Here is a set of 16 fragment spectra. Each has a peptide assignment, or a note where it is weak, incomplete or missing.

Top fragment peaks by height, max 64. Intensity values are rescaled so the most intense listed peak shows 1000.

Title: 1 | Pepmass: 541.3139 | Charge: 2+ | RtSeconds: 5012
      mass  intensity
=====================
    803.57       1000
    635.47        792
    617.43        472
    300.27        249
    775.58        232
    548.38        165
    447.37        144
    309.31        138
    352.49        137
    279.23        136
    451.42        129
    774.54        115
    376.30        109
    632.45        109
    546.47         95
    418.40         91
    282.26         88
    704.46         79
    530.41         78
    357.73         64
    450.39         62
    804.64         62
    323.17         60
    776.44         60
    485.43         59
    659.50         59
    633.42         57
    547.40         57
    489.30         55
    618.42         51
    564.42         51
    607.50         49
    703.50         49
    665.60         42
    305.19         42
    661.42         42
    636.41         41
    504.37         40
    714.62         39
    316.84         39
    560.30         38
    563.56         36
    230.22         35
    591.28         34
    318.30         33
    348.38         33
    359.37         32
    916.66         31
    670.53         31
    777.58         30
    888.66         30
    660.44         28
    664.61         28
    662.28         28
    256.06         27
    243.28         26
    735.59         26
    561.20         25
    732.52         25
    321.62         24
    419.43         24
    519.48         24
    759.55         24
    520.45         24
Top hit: [TMTpro]-AATSPALF (prob. 98%)
Mods: a TMTpro tag on the N-terminus; Monoisotopic mass: 1080.6140 Da; Precursor neutral mass: 1080.613 Da; Specificity: one end was not made by the enzyme
Ion assignments:
m/z 279.23: y2
m/z 376.30: b1
m/z 548.38: b3
m/z 732.52: b5
m/z 803.57: b6
m/z 916.66: b7
m/z 530.41: b3-H2O
m/z 617.43: b4-H2O
m/z 348.38: a1
m/z 607.50: a4
m/z 704.46: a5
m/z 775.58: a6
m/z 888.66: a7
m/z 447.37: y4 or b2
m/z 635.47: y6 or b4
m/z 618.42: b4-H2O 13C
m/z 804.64: b6 13C

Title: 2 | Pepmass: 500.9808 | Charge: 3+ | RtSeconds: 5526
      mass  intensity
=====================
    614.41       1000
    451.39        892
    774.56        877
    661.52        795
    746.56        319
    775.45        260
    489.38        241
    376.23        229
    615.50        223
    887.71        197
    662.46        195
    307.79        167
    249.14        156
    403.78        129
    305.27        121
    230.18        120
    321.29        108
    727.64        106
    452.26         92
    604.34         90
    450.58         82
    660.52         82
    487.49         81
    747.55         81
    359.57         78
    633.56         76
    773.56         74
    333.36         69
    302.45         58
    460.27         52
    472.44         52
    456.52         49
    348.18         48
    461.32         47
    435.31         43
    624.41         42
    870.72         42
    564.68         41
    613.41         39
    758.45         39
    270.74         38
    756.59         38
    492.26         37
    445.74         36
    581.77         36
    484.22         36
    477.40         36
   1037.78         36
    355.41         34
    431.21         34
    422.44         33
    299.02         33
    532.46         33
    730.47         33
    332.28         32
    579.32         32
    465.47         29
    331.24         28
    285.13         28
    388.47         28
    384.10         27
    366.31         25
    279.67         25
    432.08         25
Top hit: [TMTpro]-ALN[Deamidated]GLLYK[TMTpro] (prob. 99%)
Mods: a TMTpro tag on the N-terminus, deamidation on N3 and a TMTpro tag on K8; Monoisotopic mass: 1499.9209 Da; Precursor neutral mass: 1499.921 Da
Ion assignments:
m/z 451.39: y1
m/z 614.41: y2
m/z 307.79: y2²⁺
m/z 727.64: y3
m/z 376.23: b1
m/z 489.38: b2
m/z 604.34: b3
m/z 661.52: b4
m/z 331.24: b4²⁺
m/z 774.56: b5
m/z 887.71: b6
m/z 452.26: y1 13C
m/z 615.50: y2 13C
m/z 662.46: b4 13C
m/z 775.45: b5 13C

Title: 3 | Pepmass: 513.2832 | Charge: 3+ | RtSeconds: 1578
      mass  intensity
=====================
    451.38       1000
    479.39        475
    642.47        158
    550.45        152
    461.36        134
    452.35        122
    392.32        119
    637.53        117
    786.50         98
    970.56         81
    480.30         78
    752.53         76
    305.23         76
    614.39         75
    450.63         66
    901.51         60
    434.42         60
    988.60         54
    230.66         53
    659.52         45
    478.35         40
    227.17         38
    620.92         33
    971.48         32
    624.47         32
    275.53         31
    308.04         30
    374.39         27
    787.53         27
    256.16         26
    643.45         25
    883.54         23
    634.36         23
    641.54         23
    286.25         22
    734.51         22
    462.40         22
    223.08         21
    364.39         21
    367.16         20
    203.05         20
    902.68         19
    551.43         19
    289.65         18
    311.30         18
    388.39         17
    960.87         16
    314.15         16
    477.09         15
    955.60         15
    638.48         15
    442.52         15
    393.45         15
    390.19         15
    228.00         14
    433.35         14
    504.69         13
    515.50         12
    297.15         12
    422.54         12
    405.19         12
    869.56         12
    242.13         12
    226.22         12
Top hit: [TMTpro]-MAYDDSVK[TMTpro] selected as M+1 (prob. 90%)
Mods: a TMTpro tag on the N-terminus and a TMTpro tag on K8; Monoisotopic mass: 1535.8151 Da; Precursor neutral mass: 1536.828 Da (M+1 peak)
Ion assignments:
m/z 451.38: y1
m/z 550.45: y2
m/z 637.53: y3
m/z 752.53: y4
m/z 734.51: y4-H2O
m/z 479.39: a2
m/z 642.47: a3
m/z 452.35: y1 13C
m/z 551.43: y2 13C
m/z 638.48: y3 13C

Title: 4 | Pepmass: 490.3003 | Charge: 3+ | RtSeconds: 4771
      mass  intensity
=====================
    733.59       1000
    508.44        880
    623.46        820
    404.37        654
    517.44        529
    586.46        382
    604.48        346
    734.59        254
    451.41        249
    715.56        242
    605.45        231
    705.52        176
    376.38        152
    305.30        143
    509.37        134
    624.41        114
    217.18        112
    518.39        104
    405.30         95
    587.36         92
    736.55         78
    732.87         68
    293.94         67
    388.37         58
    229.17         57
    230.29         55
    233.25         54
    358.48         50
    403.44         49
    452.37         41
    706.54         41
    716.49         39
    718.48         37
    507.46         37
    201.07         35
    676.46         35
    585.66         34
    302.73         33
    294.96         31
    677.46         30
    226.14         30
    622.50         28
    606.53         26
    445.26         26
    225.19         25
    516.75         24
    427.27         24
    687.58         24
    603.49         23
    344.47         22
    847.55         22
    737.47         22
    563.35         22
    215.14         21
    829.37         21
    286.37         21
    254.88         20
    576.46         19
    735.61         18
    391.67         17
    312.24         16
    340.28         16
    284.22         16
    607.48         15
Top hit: [TMTpro]-VISELN[Deamidated]GK[TMTpro] (prob. 99%)
Mods: a TMTpro tag on the N-terminus, deamidation on N6 and a TMTpro tag on K8; Monoisotopic mass: 1467.8794 Da; Precursor neutral mass: 1467.879 Da
Ion assignments:
m/z 451.41: y1
m/z 508.44: y2
m/z 623.46: y3
m/z 736.55: y4
m/z 404.37: b1
m/z 517.44: b2
m/z 604.48: b3
m/z 733.59: b4
m/z 847.55: y5-H2O
m/z 586.46: b3-H2O
m/z 715.56: b4-H2O
m/z 376.38: a1
m/z 705.52: a4
m/z 405.30: b1 13C
m/z 452.37: y1 13C
m/z 509.37: y2 13C
m/z 518.39: b2 13C
m/z 587.36: b3-H2O 13C
m/z 624.41: y3 13C
m/z 716.49: b4-H2O 13C
m/z 734.59: b4 13C
m/z 737.47: y4 13C

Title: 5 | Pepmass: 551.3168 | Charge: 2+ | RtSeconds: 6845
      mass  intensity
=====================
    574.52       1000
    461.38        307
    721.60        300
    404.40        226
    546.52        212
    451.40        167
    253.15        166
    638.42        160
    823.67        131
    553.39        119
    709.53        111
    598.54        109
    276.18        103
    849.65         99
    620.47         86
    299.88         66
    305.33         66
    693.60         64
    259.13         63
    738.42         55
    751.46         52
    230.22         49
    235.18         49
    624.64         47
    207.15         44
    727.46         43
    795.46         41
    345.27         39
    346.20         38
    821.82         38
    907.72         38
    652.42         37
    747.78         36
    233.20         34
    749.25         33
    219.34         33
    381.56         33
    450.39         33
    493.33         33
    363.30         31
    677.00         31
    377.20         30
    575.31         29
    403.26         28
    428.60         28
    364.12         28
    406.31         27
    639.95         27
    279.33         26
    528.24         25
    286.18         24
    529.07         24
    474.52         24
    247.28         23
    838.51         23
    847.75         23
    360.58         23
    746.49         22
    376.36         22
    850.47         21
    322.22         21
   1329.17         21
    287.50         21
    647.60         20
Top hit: [TMTpro]-VGIFQSF (prob. 95%)
Mods: a TMTpro tag on the N-terminus; Monoisotopic mass: 1100.6191 Da; Precursor neutral mass: 1100.619 Da; Specificity: one end was not made by the enzyme
Ion assignments:
m/z 253.15: y2
m/z 404.40: b1
m/z 461.38: b2
m/z 574.52: b3
m/z 721.60: b4
m/z 849.65: b5
m/z 235.18: y2-H2O
m/z 363.30: y3-H2O
m/z 376.36: a1
m/z 546.52: a3
m/z 693.60: a4
m/z 850.47: b5 13C

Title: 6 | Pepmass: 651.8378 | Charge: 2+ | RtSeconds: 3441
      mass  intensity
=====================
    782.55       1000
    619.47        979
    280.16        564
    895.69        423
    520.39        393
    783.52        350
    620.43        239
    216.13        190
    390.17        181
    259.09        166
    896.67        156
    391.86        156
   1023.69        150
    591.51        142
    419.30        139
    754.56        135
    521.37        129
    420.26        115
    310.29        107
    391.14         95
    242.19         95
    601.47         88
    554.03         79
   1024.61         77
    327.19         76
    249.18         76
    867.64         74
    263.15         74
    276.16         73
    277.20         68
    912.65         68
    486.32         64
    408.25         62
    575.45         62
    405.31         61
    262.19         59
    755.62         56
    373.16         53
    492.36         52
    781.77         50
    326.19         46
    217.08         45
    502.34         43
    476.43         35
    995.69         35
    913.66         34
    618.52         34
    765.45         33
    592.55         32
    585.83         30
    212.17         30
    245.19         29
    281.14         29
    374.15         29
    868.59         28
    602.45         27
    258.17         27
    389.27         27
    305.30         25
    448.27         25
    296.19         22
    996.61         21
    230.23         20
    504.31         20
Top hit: [TMTpro]-NSLYLQM[Oxidation]N (prob. 99%)
Mods: a TMTpro tag on the N-terminus and oxidation on M7; Monoisotopic mass: 1301.6610 Da; Precursor neutral mass: 1301.661 Da; Specificity: one end was not made by the enzyme
Ion assignments:
m/z 280.16: y2
m/z 408.25: y3
m/z 521.37: y4
m/z 419.30: b1
m/z 619.47: b3
m/z 782.55: b4
m/z 895.69: b5
m/z 1023.69: b6
m/z 262.19: y2-H2O
m/z 263.15: y2-NH3
m/z 390.17: y3-H2O
m/z 504.31: y4-NH3
m/z 601.47: b3-H2O
m/z 765.45: b4-NH3
m/z 591.51: a3
m/z 754.56: a4
m/z 995.69: a6
m/z 620.43: b3 13C
m/z 783.52: b4 13C
m/z 896.67: b5 13C
m/z 1024.61: b6 13C

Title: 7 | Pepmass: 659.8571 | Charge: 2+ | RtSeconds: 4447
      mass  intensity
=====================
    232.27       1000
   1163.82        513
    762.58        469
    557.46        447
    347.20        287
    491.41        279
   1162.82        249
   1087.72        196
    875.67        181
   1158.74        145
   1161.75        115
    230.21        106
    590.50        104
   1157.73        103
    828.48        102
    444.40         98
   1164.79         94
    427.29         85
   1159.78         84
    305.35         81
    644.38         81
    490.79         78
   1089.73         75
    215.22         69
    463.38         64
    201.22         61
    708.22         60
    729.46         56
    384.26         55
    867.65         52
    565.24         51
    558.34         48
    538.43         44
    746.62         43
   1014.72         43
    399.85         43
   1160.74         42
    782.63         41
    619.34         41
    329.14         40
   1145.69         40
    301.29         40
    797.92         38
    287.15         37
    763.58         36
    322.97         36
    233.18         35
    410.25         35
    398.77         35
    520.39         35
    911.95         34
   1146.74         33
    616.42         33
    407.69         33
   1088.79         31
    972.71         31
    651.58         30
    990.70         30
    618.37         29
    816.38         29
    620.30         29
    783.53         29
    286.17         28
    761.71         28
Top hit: [TMTpro]-WVGDLPN[Deamidated]GR (prob. 99%)
Mods: a TMTpro tag on the N-terminus and deamidation on N7; Monoisotopic mass: 1317.7002 Da; Precursor neutral mass: 1317.700 Da
Ion assignments:
m/z 232.27: y2
m/z 347.20: y3
m/z 444.40: y4
m/z 557.46: y5
m/z 729.46: y7
m/z 828.48: y8
m/z 491.41: b1
m/z 590.50: b2
m/z 762.58: b4
m/z 875.67: b5
m/z 972.71: b6
m/z 1087.72: b7
m/z 215.22: y2-NH3
m/z 427.29: y4-NH3
m/z 463.38: a1
m/z 558.34: y5 13C
m/z 763.58: b4 13C
m/z 1088.79: b7 13C

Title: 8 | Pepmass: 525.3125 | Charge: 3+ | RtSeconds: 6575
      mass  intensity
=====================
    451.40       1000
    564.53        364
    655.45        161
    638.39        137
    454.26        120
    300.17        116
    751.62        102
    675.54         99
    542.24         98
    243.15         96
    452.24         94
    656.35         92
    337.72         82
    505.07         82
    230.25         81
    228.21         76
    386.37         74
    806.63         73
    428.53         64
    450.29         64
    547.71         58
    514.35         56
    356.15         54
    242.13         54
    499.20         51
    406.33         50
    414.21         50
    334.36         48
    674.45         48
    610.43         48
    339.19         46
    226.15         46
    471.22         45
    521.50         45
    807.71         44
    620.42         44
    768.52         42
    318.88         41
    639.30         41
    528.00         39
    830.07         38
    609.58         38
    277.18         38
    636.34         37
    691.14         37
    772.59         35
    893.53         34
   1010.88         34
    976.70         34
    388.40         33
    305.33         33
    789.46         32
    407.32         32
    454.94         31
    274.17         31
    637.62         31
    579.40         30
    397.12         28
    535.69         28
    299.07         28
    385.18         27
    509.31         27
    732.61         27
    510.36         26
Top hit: QNLDALLNQLK[TMTpro] (prob. 99%)
Mods: a TMTpro tag on K11; Monoisotopic mass: 1572.9160 Da; Precursor neutral mass: 1572.916 Da
Ion assignments:
m/z 451.40: y1
m/z 564.53: y2
m/z 806.63: y4
m/z 243.15: b2
m/z 356.15: b3
m/z 471.22: b4
m/z 542.24: b5
m/z 655.45: b6
m/z 768.52: b7
m/z 675.54: y3-NH3
m/z 454.26: b4-NH3
m/z 638.39: b6-NH3
m/z 452.24: y1 13C
m/z 639.30: b6-NH3 13C
m/z 807.71: y4 13C

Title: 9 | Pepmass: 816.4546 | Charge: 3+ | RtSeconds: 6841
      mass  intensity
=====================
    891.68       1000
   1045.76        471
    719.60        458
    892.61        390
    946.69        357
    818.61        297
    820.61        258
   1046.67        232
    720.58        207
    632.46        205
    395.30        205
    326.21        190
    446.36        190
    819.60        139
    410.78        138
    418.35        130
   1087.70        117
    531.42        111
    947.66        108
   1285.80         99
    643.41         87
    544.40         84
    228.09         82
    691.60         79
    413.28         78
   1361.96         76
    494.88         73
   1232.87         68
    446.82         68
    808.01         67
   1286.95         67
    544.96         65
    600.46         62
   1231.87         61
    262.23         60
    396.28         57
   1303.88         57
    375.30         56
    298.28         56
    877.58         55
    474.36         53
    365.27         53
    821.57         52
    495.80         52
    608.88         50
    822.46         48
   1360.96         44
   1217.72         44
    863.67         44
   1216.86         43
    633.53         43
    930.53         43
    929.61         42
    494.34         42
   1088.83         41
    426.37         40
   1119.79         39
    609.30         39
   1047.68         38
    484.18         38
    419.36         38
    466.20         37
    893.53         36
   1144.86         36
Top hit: [TMTpro]-ILC[Carbamidomethyl]EAPVESVVQVSGTVISR (prob. 99%)
Mods: a TMTpro tag on the N-terminus and carbamidomethylation on C3; Monoisotopic mass: 2446.3426 Da; Precursor neutral mass: 2446.342 Da
Ion assignments:
m/z 262.23: y2
m/z 375.30: y3
m/z 474.36: y4
m/z 632.46: y6
m/z 719.60: y7
m/z 818.61: y8
m/z 946.69: y9
m/z 1045.76: y10
m/z 1144.86: y11
m/z 1231.87: y12
m/z 1360.96: y13
m/z 418.35: b1
m/z 531.42: b2
m/z 691.60: b3
m/z 820.61: b4
m/z 410.78: b4²⁺
m/z 891.68: b5
m/z 446.36: b5²⁺
m/z 1087.70: b7
m/z 544.40: b7²⁺
m/z 1216.86: b8
m/z 1303.88: b9
m/z 929.61: y9-NH3
m/z 1285.80: b9-H2O
m/z 863.67: a5
m/z 419.36: b1 13C
m/z 633.53: y6 13C
m/z 720.58: y7 13C
m/z 819.60: y8 13C
m/z 821.57: b4 13C
m/z 892.61: b5 13C
m/z 947.66: y9 13C
m/z 1046.67: y10 13C
m/z 1088.83: b7 13C
m/z 1286.95: b9-H2O 13C

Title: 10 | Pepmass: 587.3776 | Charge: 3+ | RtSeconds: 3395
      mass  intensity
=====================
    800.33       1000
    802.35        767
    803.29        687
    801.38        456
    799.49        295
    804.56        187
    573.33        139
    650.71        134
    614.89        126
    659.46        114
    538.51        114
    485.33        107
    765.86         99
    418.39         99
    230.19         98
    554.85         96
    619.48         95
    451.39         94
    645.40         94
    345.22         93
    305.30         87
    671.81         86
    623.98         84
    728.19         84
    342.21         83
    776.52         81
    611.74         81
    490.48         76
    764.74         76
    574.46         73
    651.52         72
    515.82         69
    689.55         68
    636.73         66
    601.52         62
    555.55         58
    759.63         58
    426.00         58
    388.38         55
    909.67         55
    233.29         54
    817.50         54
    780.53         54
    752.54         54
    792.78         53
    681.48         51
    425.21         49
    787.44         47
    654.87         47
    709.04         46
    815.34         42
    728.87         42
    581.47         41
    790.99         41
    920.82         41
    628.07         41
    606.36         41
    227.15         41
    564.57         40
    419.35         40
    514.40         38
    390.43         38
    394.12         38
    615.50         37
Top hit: [TMTpro]-LK[TMTpro]EEISK[TMTpro] selected as M+1 (prob. 75%)
Precursor neutral mass: 1759.111 Da (M+1 peak)
Ion assignments:
m/z 451.39: y1
m/z 538.51: y2
m/z 780.53: y4
m/z 909.67: y5
m/z 671.81: y6²⁺
m/z 418.39: b1
m/z 554.85: b4²⁺
m/z 611.74: b5²⁺
m/z 390.43: a1

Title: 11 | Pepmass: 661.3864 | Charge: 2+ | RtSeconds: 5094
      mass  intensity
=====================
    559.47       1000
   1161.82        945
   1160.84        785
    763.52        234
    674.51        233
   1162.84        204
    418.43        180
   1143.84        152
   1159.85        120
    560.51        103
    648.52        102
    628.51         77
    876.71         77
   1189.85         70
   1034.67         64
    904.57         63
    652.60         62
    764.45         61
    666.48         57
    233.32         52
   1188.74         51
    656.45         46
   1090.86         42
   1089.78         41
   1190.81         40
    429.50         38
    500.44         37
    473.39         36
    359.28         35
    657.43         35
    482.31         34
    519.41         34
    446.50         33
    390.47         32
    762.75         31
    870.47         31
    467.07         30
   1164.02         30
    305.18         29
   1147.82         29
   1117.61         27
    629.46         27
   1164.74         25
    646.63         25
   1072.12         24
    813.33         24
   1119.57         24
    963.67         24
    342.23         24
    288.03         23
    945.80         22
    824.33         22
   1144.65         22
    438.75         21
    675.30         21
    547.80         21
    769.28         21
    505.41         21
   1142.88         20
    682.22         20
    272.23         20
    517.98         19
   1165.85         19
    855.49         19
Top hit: [TMTpro]-LTEN[Deamidated]LSALR (prob. 99%)
Mods: a TMTpro tag on the N-terminus and deamidation on N4; Monoisotopic mass: 1320.7574 Da; Precursor neutral mass: 1320.758 Da
Ion assignments:
m/z 359.28: y3
m/z 446.50: y4
m/z 559.47: y5
m/z 674.51: y6
m/z 904.57: y8
m/z 418.43: b1
m/z 519.41: b2
m/z 648.52: b3
m/z 763.52: b4
m/z 876.71: b5
m/z 963.67: b6
m/z 1034.67: b7
m/z 1147.82: b8
m/z 342.23: y3-NH3
m/z 656.45: y6-H2O
m/z 390.47: a1
m/z 652.60: p-H2O²⁺
m/z 560.51: y5 13C
m/z 764.45: b4 13C

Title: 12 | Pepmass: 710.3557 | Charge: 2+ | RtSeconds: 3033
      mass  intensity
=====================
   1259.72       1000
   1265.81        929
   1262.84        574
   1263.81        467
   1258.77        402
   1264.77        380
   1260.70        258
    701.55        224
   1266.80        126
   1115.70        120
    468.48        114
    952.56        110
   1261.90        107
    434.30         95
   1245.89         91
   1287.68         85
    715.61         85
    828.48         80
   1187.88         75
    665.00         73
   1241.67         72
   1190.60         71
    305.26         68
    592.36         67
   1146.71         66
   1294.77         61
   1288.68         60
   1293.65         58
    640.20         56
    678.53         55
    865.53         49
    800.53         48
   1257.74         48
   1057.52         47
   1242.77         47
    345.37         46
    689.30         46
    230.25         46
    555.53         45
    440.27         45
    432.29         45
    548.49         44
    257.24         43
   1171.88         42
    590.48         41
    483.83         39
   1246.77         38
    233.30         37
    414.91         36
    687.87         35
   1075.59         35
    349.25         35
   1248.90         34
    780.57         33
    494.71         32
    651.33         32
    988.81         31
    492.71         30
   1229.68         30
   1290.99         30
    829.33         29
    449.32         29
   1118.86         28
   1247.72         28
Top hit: [TMTpro]-YSC[Carbamidomethyl]LC[Carbamidomethyl]SAVR (prob. 90%)
Mods: a TMTpro tag on the N-terminus, carbamidomethylation on C3 and carbamidomethylation on C5; Monoisotopic mass: 1418.6971 Da; Precursor neutral mass: 1418.697 Da
Ion assignments:
m/z 345.37: y3
m/z 432.29: y4
m/z 592.36: y5
m/z 865.53: y7
m/z 952.56: y8
m/z 468.48: b1
m/z 555.53: b2
m/z 715.61: b3
m/z 828.48: b4
m/z 988.81: b5
m/z 1075.59: b6
m/z 1146.71: b7
m/z 1245.89: b8
m/z 257.24: y2-NH3
m/z 1057.52: b6-H2O
m/z 701.55: p-H2O²⁺
m/z 829.33: b4 13C
m/z 1246.77: b8 13C

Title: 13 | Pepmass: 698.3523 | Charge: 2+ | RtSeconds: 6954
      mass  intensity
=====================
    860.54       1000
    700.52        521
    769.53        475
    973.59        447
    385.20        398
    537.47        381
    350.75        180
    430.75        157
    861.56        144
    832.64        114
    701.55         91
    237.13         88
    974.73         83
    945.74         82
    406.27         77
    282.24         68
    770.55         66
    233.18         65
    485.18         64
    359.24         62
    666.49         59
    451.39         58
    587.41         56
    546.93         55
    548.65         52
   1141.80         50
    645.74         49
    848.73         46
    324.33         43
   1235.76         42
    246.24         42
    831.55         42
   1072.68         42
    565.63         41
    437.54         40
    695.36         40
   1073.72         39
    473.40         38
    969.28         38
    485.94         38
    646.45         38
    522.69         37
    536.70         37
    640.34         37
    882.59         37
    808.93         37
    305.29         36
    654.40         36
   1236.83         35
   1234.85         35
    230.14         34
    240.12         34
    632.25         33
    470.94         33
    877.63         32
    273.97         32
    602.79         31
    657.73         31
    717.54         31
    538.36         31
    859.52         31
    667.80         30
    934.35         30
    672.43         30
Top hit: [TMTpro]-TMYC[Carbamidomethyl]IVSAF (prob. 99%)
Mods: a TMTpro tag on the N-terminus and carbamidomethylation on C4; Monoisotopic mass: 1394.6899 Da; Precursor neutral mass: 1394.690 Da; Specificity: one end was not made by the enzyme
Ion assignments:
m/z 237.13: y2
m/z 324.33: y3
m/z 859.52: y7
m/z 537.47: b2
m/z 700.52: b3
m/z 860.54: b4
m/z 973.59: b5
m/z 1072.68: b6
m/z 1141.80: b7-H2O
m/z 672.43: a3
m/z 832.64: a4
m/z 538.36: b2 13C
m/z 701.55: b3 13C
m/z 861.56: b4 13C
m/z 974.73: b5 13C

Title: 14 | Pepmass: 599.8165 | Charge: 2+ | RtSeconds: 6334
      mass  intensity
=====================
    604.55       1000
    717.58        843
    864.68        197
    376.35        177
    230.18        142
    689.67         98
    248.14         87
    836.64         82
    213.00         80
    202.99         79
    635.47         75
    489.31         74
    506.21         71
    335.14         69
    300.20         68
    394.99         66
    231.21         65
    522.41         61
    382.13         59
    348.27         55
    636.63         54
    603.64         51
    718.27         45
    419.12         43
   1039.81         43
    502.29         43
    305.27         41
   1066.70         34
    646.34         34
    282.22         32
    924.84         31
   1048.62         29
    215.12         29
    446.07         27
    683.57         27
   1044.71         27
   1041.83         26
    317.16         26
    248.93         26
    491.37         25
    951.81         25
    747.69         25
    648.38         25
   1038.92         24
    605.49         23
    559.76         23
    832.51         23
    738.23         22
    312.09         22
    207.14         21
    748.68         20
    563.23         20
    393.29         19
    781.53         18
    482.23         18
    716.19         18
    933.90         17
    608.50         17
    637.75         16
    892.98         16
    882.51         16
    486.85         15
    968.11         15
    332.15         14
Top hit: [TMTpro]-ALDLFSDN (prob. 99%)
Mods: a TMTpro tag on the N-terminus; Monoisotopic mass: 1197.6202 Da; Precursor neutral mass: 1197.618 Da; Specificity: one end was not made by the enzyme
Ion assignments:
m/z 248.14: y2
m/z 335.14: y3
m/z 376.35: b1
m/z 489.31: b2
m/z 604.55: b3
m/z 717.58: b4
m/z 864.68: b5
m/z 951.81: b6
m/z 1066.70: b7
m/z 230.18: y2-H2O
m/z 317.16: y3-H2O
m/z 1048.62: b7-H2O
m/z 348.27: a1
m/z 689.67: a4
m/z 836.64: a5
m/z 605.49: b3 13C

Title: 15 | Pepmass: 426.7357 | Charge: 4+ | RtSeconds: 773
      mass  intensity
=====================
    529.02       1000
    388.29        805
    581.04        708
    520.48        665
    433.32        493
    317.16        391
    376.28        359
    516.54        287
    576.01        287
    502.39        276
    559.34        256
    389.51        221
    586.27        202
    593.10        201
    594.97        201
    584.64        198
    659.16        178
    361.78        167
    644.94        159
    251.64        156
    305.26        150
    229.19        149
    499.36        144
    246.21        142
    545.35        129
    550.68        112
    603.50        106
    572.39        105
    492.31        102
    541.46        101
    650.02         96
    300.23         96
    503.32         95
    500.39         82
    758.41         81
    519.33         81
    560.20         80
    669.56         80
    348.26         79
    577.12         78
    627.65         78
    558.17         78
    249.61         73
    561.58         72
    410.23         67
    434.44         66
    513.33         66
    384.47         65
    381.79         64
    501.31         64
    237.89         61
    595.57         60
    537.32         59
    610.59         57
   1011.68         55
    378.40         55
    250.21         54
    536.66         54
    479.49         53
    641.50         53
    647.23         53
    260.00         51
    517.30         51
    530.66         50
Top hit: [TMTpro]-AGSQGGR[Dimethyl]GGGAQAAAR (prob. 90%)
Mods: a TMTpro tag on the N-terminus and dimethylation on R7; Monoisotopic mass: 1702.9148 Da; Precursor neutral mass: 1702.914 Da
Ion assignments:
m/z 246.21: y2
m/z 317.16: y3
m/z 388.29: y4
m/z 758.41: y9
m/z 529.02: y12²⁺
m/z 593.10: y13²⁺
m/z 376.28: b1
m/z 433.32: b2
m/z 520.48: b3
m/z 559.34: b10²⁺
m/z 594.97: b11²⁺
m/z 659.16: b12²⁺
m/z 229.19: y2-NH3
m/z 300.23: y3-NH3
m/z 499.36: y5-NH3
m/z 650.02: b12-H2O²⁺
m/z 348.26: a1
m/z 492.31: a3
m/z 502.39: b3-H2O or b8²⁺
m/z 434.44: b2 13C

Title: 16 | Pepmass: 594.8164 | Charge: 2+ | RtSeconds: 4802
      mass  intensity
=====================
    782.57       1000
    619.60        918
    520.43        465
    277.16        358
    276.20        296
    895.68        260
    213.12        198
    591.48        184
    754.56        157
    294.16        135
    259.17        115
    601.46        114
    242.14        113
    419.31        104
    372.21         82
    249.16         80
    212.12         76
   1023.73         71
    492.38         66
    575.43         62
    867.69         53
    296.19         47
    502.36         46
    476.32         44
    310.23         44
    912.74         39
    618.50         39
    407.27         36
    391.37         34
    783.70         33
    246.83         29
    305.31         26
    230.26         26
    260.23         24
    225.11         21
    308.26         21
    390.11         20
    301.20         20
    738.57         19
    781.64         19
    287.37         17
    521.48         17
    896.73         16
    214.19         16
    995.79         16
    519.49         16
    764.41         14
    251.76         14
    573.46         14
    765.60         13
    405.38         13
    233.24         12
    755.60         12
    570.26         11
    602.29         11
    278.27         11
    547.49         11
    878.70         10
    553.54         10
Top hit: [TMTpro]-NSLYLQM[Oxidation] (prob. 99%)
Mods: a TMTpro tag on the N-terminus and oxidation on M7; Monoisotopic mass: 1187.6181 Da; Precursor neutral mass: 1187.618 Da; Specificity: one end was not made by the enzyme
Ion assignments:
m/z 294.16: y2
m/z 407.27: y3
m/z 419.31: b1
m/z 619.60: b3
m/z 782.57: b4
m/z 895.68: b5
m/z 1023.73: b6
m/z 276.20: y2-H2O
m/z 277.16: y2-NH3
m/z 601.46: b3-H2O
m/z 391.37: a1
m/z 591.48: a3
m/z 754.56: a4
m/z 867.69: a5
m/z 602.29: b3-H2O 13C
m/z 783.70: b4 13C
m/z 896.73: b5 13C

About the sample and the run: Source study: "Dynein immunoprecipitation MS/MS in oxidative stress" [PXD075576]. The sample was sourced from Homo sapiens. The study examines how oxidative stress triggers dynein-driven perinuclear clustering of organelles and whether this changes dynein's protein interactions. Dynein was immunoprecipitated from human cells under oxidative stress and control conditions, and co-precipitated proteins were quantified by TMT multiplexing. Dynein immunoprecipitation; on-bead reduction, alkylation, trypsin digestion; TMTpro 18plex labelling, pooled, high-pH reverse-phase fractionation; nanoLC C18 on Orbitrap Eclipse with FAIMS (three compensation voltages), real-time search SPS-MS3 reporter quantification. The protease here was trypsin. The mass spectrometer used was Orbitrap Eclipse, with HCD as the fragmentation method. Fragment tolerance: 0.5 m/z.